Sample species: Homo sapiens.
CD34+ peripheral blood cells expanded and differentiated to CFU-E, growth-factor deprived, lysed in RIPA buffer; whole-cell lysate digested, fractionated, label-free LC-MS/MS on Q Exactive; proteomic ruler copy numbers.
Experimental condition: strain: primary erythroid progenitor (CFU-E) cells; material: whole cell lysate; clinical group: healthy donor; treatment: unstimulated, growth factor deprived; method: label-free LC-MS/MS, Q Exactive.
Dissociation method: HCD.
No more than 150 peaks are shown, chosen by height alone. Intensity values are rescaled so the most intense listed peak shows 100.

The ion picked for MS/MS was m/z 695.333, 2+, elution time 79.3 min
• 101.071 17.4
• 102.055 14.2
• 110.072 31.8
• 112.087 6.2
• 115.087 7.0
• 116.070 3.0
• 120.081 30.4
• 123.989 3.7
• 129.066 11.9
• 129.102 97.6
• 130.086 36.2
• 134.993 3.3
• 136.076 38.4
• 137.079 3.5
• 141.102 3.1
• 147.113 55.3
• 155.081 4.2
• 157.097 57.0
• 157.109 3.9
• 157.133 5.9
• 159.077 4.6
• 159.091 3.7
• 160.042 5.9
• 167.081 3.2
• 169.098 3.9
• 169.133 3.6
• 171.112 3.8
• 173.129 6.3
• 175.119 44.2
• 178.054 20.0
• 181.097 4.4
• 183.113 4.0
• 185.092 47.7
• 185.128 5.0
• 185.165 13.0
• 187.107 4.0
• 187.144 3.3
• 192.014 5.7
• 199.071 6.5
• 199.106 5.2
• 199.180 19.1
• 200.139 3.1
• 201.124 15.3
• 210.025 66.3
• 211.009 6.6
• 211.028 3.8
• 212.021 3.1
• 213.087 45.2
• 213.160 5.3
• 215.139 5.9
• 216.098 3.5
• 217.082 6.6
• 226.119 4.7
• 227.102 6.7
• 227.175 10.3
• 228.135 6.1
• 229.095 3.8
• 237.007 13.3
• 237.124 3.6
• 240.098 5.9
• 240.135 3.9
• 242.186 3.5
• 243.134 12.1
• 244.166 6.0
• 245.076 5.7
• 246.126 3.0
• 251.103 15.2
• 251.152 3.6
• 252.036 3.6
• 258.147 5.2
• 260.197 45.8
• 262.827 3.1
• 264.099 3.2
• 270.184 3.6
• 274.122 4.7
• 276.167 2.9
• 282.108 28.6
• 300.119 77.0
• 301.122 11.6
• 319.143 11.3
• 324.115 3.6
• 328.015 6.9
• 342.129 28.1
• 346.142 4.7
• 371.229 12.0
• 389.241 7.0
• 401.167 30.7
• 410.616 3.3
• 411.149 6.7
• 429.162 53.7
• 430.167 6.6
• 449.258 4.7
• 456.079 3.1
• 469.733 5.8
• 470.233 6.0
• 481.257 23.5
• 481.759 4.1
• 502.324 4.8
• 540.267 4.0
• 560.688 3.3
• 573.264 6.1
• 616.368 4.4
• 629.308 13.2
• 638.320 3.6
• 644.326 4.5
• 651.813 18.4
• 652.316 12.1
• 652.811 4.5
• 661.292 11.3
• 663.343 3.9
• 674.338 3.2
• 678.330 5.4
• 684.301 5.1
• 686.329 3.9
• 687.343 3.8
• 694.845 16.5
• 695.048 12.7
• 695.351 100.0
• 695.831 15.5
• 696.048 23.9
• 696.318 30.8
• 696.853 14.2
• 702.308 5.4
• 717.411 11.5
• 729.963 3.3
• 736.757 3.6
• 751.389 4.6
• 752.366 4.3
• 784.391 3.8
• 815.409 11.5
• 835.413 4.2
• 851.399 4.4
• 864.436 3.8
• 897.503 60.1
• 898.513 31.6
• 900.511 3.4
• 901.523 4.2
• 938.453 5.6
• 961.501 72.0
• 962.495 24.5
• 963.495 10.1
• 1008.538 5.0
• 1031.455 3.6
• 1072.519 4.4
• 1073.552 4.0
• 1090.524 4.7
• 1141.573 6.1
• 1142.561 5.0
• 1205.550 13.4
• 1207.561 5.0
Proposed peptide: SPDEPM[Oxidation]TNLELK [firm]
Mods: oxidation on M6
Chemical formula: C58H96N14O23S
Calculated monoisotopic mass: 1388.6493 Da
Cleavages seen: 10 of 11
Source protein: Cysteine and histidine-rich domain-containing protein 1 (CHORDC1, Q9UHD1)
Organism: Homo sapiens
Measured neutral mass: 1388.651 Da
Labelled peaks:
102.055 imm(E)
129.102 y1-H2O
130.086 y1-NH3
147.113 y1
157.097 a2
167.081 b2-H2O
185.092 b2
242.186 y2-H2O
260.197 y2
282.108 b3-H2O
300.119 b3
301.122 b3 M+1
342.129 int(PDE)
346.142 int(PM[Oxidation]T)
371.229 y3-H2O
389.241 y3
401.167 a4
411.149 b4-H2O
429.162 b4
430.167 b4 M+1
449.258 y8-CH4SO++
481.257 y8++
481.759 y8++ M+1
502.324 y4
616.368 y5
651.813 y11++
652.316 y11++ M+1
686.329 precursor-H2O++
702.308 int(PM[Oxidation]TNLE)
717.411 y6
897.503 y8-CH4SO
898.513 y8-CH4SO M+1
961.501 y8
1141.573 y10-CH4SO